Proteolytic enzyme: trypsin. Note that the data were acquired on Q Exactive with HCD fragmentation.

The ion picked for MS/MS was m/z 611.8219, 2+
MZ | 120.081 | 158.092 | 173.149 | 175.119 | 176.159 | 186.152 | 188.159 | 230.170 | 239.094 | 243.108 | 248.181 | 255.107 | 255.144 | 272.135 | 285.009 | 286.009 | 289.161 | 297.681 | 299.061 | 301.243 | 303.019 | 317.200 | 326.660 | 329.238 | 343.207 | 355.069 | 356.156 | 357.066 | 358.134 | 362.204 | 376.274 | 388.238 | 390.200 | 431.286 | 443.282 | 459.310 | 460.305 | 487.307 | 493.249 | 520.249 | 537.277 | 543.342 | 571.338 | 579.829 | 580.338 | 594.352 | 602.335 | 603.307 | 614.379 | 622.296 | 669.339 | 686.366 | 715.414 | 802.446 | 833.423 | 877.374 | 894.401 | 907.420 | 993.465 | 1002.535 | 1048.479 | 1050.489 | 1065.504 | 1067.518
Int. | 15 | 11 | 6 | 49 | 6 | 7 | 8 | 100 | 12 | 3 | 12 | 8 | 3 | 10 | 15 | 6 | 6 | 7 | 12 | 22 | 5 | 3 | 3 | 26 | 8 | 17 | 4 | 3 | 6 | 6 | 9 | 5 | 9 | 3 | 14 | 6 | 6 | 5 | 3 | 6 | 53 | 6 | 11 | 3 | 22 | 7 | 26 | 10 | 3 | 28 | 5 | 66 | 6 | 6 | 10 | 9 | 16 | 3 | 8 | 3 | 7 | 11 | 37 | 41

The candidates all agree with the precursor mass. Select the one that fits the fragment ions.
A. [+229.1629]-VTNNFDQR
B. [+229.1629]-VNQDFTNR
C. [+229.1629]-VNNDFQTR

(B)
Matched b and y ion counts: 3 for A, 10 for B and 4 for C.

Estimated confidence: 0.99
Explained peaks: 175.119 is y1, 289.161 is y2, 537.277 is y4, 326.660 is y5 2+, 894.401 is y7, 329.238 is b1, 443.282 is b2, 571.338 is b3, 686.366 is b4, 833.423 is b5, 158.092 is y1-NH3, 272.135 is y2-NH3, 520.249 is y4-NH3, 877.374 is y7-NH3, 669.339 is b4-NH3, 301.243 is a1, 543.342 is a3, 603.307 is prec-NH3 2+, 243.108 is int(NQ), 358.134 is int(NQD), 120.081 is immonium F, 230.170 is cleaved tag